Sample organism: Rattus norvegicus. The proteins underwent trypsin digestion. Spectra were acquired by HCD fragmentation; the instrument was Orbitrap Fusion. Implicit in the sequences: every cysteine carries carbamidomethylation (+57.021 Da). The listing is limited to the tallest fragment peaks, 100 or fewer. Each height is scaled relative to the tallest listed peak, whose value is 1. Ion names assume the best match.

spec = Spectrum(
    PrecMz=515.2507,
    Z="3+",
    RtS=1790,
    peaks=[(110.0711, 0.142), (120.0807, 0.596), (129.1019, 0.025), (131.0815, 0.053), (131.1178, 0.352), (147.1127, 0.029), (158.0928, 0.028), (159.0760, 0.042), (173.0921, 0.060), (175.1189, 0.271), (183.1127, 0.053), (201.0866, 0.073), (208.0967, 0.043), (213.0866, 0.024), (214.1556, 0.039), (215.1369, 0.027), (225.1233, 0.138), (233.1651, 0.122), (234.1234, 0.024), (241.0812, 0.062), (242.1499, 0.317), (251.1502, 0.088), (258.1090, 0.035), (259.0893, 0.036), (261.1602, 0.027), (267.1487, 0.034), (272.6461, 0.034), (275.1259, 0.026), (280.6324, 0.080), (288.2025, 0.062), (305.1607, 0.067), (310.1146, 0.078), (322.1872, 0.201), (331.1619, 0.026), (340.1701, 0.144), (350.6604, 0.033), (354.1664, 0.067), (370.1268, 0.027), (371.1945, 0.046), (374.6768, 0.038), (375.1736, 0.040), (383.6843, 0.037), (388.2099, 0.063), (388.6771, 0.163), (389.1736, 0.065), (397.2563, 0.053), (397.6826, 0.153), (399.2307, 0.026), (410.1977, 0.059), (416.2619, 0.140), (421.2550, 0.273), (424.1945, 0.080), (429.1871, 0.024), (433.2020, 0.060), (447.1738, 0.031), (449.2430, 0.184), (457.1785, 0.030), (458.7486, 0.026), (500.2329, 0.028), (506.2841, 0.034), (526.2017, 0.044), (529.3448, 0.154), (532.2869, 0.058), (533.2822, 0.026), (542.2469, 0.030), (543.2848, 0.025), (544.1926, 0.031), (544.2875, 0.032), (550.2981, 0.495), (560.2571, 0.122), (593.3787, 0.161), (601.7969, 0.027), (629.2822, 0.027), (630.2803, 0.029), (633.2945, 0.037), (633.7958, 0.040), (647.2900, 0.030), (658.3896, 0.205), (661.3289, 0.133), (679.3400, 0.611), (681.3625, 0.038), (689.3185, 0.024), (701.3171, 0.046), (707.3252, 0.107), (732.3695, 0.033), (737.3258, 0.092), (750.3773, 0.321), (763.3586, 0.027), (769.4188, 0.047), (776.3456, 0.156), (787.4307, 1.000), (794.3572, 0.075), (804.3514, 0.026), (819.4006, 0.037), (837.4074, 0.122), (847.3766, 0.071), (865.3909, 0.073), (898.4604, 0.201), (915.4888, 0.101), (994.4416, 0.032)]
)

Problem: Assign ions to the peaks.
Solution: 175.1189 y1+ +R | 322.1872 y2+ +F | 421.2550 y3+ +V | 550.2981 y4+ +E | 679.3400 y5+ +E | 340.1701 y5++ | 750.3773 y6+ +A | 837.4074 y7+ +S | 647.2900 y11++ | 251.1502 b2+ +LH | 388.2099 b3+ +H | 560.2571 b5+ +GD | 280.6324 b5++ | 707.3252 b6+ +F | 354.1664 b6++ | 794.3572 b7+ +S | 397.6826 b7++ | 865.3909 b8+ +A | 433.2020 b8++ | 994.4416 b9+ +E | 158.0928 y1-NH3+ | 305.1607 y2-NH3+ | 532.2869 y4-H2O+ | 661.3289 y5-H2O+ | 732.3695 y6-H2O+ | 819.4006 y7-H2O+ | 542.2469 b5-H2O+ | 689.3185 b6-H2O+ | 776.3456 b7-H2O+ | 388.6771 b7-H2O++ | 847.3766 b8-H2O+ | 424.1945 b8-H2O++ | 131.0815 int. SA-CO | 159.0760 int. SA | 173.0921 int. AE-CO | 201.0866 int. AE | 275.1259 int. HH | 310.1146 int. HGD | 447.1738 int. HHGD | 110.0711 imm. H | 120.0807 imm. F

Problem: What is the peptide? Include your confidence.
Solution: LHHGDFSAEEVFR
P(correct): 90%

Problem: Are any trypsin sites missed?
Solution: The peptide contains none.

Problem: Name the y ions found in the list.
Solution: y1, y2, y3, y4, y5, y6, y7 and y11.